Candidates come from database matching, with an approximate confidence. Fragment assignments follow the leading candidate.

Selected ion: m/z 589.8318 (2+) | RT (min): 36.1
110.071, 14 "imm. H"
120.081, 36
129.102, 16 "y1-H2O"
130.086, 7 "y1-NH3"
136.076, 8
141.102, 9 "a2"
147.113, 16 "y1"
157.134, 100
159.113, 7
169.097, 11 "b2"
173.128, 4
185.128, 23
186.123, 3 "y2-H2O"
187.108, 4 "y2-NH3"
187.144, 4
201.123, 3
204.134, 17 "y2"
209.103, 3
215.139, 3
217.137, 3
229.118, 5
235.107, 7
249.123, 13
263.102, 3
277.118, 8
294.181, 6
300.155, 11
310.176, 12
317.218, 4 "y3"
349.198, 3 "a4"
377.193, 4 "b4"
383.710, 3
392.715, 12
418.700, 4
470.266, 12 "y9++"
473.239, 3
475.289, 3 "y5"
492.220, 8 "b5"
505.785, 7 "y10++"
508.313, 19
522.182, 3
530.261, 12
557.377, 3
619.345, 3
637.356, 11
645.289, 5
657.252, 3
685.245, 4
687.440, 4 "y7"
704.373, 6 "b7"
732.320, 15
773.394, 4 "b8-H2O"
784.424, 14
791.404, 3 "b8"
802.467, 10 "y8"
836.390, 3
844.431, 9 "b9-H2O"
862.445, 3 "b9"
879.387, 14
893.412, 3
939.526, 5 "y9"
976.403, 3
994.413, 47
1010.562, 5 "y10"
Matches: {"(+26.02)-AAAHDVLSALGK": "likely, 75%", "anything else": "long shot, 25%"}
Precursor neutral mass: 1177.649 Da

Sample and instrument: Digested with trypsin. Setup: Orbitrap Exploris 480, HCD.